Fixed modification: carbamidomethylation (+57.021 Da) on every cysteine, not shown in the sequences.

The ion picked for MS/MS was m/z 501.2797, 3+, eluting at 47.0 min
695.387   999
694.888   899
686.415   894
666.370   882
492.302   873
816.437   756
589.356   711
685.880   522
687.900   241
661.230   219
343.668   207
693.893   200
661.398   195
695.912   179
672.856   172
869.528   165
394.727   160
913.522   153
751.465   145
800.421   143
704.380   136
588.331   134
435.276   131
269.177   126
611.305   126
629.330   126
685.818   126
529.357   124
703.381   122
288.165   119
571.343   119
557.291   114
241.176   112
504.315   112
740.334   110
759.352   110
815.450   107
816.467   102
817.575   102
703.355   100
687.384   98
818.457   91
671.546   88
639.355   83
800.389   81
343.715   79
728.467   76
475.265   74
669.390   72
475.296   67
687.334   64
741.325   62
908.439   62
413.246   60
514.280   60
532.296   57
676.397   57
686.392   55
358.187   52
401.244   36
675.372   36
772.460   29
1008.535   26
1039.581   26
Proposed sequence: IGNFRVEPPGLFR
Certainty: near certain, 99%
Not ruled out: none
Precursor error: -1.9 ppm; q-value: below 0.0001; Measured neutral mass: 1500.817 Da
Fragment assignments:
- 435.276: y3
- 475.265: y4-17
- 492.302: y4
- 532.296: int FRVE
- 588.331: b5
- 589.356: y5
- 666.370: y11(2+)
- 669.390: b6-18
- 685.880: y12-18(2+)
- 686.392: y6
- 687.384: b6
- 694.888: y12(2+)
- 695.387: y12(2+) isotope
- 815.450: y7
- 816.437: b7

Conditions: This sample is of Arabidopsis thaliana origin. Recorded for this sample: material: seedlings; time: 10 days; extract: anti-GFP immunoprecipitation. Enzymatic digestion was performed using trypsin. The fragmentation method was CID, and the measurements were made on timsTOF Pro.